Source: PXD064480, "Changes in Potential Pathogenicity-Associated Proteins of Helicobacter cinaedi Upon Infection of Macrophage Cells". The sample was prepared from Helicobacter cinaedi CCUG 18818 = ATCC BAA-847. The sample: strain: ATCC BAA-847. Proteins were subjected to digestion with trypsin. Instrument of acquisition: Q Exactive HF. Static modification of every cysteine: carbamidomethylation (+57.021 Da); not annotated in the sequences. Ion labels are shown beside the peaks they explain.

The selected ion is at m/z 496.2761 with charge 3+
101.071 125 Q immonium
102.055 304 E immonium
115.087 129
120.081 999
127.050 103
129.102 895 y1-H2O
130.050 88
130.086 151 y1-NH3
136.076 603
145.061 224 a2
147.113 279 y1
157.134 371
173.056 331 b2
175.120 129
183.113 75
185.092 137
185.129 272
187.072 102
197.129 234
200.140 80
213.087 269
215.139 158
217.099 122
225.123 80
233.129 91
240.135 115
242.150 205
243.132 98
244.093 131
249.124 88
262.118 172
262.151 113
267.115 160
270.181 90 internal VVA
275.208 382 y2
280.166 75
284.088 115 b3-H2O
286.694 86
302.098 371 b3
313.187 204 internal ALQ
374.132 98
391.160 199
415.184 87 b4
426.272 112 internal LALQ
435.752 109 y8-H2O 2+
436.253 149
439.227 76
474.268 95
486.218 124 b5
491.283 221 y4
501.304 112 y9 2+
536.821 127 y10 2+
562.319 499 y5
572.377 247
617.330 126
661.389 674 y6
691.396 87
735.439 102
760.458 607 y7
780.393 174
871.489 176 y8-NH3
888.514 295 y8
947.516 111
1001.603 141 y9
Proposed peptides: {"DGELALQVVASEKK": "99%"}
Elemental formula: C64H111N17O23
Calculated monoisotopic mass: 1485.8039 Da
Mass error: +1.7 ppm
Bond coverage: 11 of 13
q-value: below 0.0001
From protein: Acetyltransferase, GNAT family (HCBAA847_1346, A0AAI8QGE6)
Residues: 340-353
Protein's organism: Helicobacter cinaedi
Measured neutral mass: 1485.806 Da